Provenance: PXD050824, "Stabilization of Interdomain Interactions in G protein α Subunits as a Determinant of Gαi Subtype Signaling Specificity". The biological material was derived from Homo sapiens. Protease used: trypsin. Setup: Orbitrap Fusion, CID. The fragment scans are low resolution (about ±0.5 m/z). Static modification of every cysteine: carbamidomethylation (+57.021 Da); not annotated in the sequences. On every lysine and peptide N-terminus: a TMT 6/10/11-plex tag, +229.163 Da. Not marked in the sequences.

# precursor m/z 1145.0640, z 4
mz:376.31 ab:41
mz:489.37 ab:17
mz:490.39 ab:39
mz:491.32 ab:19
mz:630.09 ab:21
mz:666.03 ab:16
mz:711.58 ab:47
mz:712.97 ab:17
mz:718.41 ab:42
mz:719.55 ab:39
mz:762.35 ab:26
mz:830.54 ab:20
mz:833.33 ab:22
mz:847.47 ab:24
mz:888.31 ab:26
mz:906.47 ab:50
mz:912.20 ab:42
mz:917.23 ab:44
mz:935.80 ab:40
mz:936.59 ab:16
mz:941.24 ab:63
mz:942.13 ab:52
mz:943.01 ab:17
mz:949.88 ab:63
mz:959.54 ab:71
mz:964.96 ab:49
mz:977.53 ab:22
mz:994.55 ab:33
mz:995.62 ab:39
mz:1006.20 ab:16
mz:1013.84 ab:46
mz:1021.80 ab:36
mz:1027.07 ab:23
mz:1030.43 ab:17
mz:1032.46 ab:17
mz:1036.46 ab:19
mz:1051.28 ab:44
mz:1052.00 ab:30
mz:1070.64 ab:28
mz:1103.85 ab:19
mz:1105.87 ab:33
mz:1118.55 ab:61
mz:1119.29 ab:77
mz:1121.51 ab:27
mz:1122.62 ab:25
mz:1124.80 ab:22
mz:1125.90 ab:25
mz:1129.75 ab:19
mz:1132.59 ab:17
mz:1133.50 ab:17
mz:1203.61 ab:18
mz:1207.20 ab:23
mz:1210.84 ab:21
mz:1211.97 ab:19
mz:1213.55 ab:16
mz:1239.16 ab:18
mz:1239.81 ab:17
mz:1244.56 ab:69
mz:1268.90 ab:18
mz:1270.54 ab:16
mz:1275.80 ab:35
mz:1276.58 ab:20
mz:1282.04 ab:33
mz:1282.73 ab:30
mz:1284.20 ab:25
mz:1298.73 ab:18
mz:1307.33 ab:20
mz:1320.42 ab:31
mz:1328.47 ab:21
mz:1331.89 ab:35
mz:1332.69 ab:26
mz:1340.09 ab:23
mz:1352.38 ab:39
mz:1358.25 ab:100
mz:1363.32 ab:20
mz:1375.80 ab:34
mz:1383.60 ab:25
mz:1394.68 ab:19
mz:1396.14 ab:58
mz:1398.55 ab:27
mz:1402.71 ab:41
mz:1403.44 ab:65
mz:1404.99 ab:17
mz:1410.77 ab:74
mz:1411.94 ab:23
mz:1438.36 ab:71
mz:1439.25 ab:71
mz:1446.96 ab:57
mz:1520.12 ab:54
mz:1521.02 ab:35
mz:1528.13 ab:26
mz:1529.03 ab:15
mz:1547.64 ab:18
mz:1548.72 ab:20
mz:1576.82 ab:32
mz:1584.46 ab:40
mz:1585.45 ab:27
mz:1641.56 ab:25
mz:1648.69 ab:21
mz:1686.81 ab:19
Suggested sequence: unidentified